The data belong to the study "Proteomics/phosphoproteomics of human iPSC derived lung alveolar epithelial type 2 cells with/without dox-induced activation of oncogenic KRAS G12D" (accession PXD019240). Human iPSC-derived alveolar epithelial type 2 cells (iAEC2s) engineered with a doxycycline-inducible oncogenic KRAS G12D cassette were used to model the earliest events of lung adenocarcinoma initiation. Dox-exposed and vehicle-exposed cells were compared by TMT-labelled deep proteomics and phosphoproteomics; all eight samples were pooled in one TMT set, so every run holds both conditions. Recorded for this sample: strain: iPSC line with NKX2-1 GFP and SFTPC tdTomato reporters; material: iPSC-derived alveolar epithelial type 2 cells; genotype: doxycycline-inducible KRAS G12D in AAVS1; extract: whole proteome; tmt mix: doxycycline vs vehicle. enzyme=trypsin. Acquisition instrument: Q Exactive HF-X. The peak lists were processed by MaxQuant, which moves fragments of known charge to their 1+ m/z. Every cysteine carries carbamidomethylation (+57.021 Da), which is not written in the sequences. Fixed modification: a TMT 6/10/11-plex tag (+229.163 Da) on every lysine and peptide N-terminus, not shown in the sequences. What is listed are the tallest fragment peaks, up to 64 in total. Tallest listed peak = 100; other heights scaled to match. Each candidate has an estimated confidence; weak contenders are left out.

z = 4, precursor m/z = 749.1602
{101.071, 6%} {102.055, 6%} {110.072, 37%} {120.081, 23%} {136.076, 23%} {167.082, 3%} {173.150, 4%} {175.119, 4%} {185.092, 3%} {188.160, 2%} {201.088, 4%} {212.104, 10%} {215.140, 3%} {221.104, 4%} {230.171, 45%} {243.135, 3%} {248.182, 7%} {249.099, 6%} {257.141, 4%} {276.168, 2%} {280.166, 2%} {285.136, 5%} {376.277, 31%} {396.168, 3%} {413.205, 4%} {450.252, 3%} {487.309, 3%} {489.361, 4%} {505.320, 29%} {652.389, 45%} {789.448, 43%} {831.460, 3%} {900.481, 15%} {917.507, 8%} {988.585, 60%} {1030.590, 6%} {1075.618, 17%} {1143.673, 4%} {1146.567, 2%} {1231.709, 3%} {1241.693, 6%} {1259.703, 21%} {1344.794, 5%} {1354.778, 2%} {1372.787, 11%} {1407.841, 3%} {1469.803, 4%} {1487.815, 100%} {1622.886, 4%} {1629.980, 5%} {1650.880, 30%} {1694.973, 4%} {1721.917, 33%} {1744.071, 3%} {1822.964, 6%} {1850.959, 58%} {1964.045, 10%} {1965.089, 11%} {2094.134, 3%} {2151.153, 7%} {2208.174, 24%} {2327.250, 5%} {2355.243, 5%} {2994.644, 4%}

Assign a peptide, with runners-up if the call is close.
SQKADSPSIDYAELLQHFEK, very high, 99%

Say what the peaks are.
101.071 imm. Q, 102.055 imm. E, 110.072 imm. H, 120.081 imm. F, 136.076 imm. Y, 167.082 int. SP-H2O, 185.092 int. SP, 201.088 int. AE, 215.140 int. EL-CO, 230.171 cleaved tag, 243.135 int. EL, 257.141 int. HF-CO, 285.136 int. HF, 376.277 y1, 413.205 int. PSID, 450.252 y5-H2O^2, 487.309 y2-H2O, 505.320 y2, 652.389 y3, 789.448 y4, 900.481 y5-NH3, 917.507 y5, 988.585 b5, 1030.590 y6, 1075.618 b6, 1143.673 y7, 1231.709 a8, 1241.693 b8-H2O, 1259.703 b8, 1344.794 a9, 1354.778 b9-H2O, 1372.787 b9, 1469.803 b10-H2O, 1487.815 b10, 1622.886 a11, 1650.880 b11, 1721.917 b12, 1822.964 a13, 1850.959 b13, 1964.045 b14

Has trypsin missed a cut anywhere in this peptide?
No cut occurred after K3, so the count is 1.